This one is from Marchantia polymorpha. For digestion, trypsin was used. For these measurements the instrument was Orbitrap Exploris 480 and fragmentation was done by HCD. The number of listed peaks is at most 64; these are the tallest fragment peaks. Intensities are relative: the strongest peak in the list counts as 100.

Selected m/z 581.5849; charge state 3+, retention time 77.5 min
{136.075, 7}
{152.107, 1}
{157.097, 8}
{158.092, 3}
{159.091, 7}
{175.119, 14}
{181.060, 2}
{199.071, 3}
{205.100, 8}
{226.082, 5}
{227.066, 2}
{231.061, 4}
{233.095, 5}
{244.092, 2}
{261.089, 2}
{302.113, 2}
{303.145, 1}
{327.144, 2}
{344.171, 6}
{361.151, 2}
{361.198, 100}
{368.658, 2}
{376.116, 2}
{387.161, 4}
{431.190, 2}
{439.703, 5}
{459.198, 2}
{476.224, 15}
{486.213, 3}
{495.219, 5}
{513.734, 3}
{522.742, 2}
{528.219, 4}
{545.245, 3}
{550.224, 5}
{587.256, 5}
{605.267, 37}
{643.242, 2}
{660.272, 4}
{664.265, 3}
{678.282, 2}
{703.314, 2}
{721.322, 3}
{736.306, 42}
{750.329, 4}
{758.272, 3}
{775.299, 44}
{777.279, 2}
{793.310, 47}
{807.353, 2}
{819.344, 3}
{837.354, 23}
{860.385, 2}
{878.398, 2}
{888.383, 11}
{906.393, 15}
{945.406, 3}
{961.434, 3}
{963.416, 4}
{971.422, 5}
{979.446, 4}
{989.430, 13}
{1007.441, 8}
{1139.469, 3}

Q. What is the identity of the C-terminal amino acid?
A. R (arginine).

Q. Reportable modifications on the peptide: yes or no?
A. No, none.

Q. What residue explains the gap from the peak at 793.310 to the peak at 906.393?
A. The gap is 113.083, which matches leucine or isoleucine (L/I), residue mass 113.084.

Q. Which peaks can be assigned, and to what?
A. y1 at 175.119, y2 at 361.198, y3 at 476.224, y4 at 605.267, y5 at 736.306, y5(2+) at 368.658, y6 at 837.354, y11(2+) at 750.329, y12(2+) at 807.353, b2 at 244.092, b5 at 678.282, b6 at 793.310, b7 at 906.393, b8 at 1007.441, y1-NH3 at 158.092, y2-NH3 at 344.171, y3-NH3 at 459.198, y4-H2O at 587.256, y6-H2O at 819.344, b2-H2O at 226.082, b2-NH3 at 227.066, b4-H2O at 545.245, b5-H2O at 660.272, b6-H2O at 775.299, b7-H2O at 888.383, b8-H2O at 989.430, b8-H2O(2+) at 495.219, a7 at 878.398, a8 at 979.446, int TM-CO at 205.100, int DD at 231.061, int TM at 233.095, int ME at 261.089, int DW at 302.113, int MED at 376.116, int RDD at 387.161, int YRDD at 550.224, Y immonium at 136.075, W immonium at 159.091

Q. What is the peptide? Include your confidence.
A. ENYRDDLTMEDWR
Match confidence: 99%
Alternatives: nothing close

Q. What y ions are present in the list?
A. y1, y2, y3, y4, y5, y6, y11 and y12.

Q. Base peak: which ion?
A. Peak m/z 361.198 -> y2: the last 2 residues (WR), charge 1+.